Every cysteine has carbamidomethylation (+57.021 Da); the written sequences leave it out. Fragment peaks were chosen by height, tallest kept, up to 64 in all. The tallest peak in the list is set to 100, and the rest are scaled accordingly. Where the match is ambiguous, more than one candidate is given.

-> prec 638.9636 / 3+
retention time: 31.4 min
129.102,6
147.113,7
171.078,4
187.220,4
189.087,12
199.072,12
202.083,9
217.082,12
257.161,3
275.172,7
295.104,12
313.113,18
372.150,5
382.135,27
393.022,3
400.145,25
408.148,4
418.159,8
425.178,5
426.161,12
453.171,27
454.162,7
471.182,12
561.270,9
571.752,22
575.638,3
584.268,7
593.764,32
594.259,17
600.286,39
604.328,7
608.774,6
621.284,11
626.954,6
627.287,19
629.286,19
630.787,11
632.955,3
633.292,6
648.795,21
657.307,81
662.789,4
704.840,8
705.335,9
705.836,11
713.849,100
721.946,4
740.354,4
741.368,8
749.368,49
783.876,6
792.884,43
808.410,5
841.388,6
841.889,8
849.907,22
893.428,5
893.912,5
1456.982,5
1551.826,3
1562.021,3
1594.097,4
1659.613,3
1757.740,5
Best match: ESNSALNSQNEHTEVQK
ID confidence: 0.99
Chemical formula: C76H123N25O33
Mass error: -1.3 ppm
Matched intensity: 65%
Cleavages seen: 10 of 16
Source protein: Pre-mRNA-splicing factor cwf28 (cwf28, O43031)
Protein positions: 257-273
Species: Schizosaccharomyces pombe
Precursor neutral mass: 1913.869 Da
Peptide ends: one end was not made by the enzyme
Residues the ladder does not order: S8-H12, T13-V15
Peak labels: y1 (147.113), y2 (275.172), y5 (604.328), y10++ (600.286), y11++ (657.307), y12++ (713.849), y13++ (749.368), y14++ (792.884), y15++ (849.907), y16++ (893.428), b2 (217.082), b4 (418.159), y1-H2O (129.102), y2-H2O (257.161), y11-NH3++ (648.795), y12-H2O++ (704.840), y12-NH3++ (705.335), y14-H2O++ (783.876), y15-NH3++ (841.388), b2-H2O (199.072), b3-H2O (313.113), b4-H2O (400.145), b5-H2O (471.182), b6-H2O (584.268), a2 (189.087), p-H2O+++ (632.955), p-NH3+++ (633.292), internal SN (202.083), internal QNE (372.150), y12-NH3++ isotope (705.836), y15-NH3++ isotope (841.889)

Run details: Species: Schizosaccharomyces pombe. The sample: strain: h- cwf28-TAP::KanMX4; genotype: Cwf28 C-terminally TAP-tagged; material: tandem affinity purification eluate from cells; treatment: bait: Cwf28-TAP; medium: YE + 5S, 32 °C; extract: tandem affinity purification, tryptic digest. The digesting enzyme was trypsin. For these measurements the instrument was LTQ Orbitrap Elite and fragmentation was done by HCD.